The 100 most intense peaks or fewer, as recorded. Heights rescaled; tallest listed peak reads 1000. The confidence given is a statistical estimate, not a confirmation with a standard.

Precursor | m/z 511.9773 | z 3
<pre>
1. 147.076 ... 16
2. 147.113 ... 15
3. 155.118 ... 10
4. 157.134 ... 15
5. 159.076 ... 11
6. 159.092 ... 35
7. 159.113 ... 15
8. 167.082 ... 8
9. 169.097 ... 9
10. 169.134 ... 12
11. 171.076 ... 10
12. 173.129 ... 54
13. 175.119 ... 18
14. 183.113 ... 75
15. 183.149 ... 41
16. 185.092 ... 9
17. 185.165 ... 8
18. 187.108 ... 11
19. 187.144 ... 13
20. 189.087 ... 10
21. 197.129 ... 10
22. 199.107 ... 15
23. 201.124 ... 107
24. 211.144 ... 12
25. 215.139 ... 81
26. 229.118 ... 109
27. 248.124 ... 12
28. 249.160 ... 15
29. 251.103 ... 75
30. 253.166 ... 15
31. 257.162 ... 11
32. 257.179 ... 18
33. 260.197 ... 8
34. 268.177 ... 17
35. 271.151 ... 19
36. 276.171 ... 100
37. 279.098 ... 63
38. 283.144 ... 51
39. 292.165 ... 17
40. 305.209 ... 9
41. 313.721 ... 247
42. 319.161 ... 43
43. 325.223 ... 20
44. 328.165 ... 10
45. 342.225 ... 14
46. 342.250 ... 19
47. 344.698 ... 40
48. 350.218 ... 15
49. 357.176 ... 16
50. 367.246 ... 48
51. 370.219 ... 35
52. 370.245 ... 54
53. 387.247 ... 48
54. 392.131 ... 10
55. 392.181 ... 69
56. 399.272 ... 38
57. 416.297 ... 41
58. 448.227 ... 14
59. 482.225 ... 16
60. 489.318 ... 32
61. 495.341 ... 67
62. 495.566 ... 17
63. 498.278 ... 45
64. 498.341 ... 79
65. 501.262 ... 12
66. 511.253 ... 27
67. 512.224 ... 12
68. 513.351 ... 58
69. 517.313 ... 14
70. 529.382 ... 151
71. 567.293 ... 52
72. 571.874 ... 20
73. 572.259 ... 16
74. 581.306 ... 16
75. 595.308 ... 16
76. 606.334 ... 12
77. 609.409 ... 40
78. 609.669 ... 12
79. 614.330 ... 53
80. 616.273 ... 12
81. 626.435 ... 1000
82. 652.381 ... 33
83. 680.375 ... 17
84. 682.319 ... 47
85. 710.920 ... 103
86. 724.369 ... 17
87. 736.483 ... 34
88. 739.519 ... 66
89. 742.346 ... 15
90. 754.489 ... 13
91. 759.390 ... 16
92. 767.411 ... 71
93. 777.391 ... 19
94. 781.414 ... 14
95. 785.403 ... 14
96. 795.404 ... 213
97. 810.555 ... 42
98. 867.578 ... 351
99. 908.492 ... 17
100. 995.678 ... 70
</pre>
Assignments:
260.197,y(2) +KL
416.297,y(3) +R
529.382,y(4) +I
626.435,y(5) +P
313.721,y(5) 2+
739.519,y(6) +I
810.555,y(7) +A
867.578,y(8) +G
995.678,y(9) +K
498.341,y(9) 2+
571.874,y(10) 2+ +F
710.920,y(12) 2+ +DY
229.118,b(2) +LD
392.181,b(3) +Y
724.369,b(6) +FKG
795.404,b(7) +A
908.492,b(8) +I
399.272,y(3)-NH3
609.409,y(5)-NH3
305.209,y(5)-NH3 2+
777.391,b(7)-H2O
201.124,a(2)
767.411,a(7)
183.149,int IP-CO
211.144,int IP
251.103,int DY-CO
257.162,int KGA
276.171,int FK
279.098,int DY
367.246,int PIR
370.245,int KGAI
495.341,int PIRK
Top candidate: LDYFKGAIPIRKL - secure
Modified residues: none | Elemental formula: C74H120N18O17 | Share of listed intensity explained: 69% | Bonds covered: 11 of 12 | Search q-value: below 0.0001 | Source protein: C-C motif chemokine 17 (Ccl17, Q9WUZ6) | Species: Mus musculus | Precursor neutral mass: 1532.910 Da | Order not fixed by the main ion series: K12-L13

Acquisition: The samples were not digested with a protease. Instrument for these spectra: Q Exactive.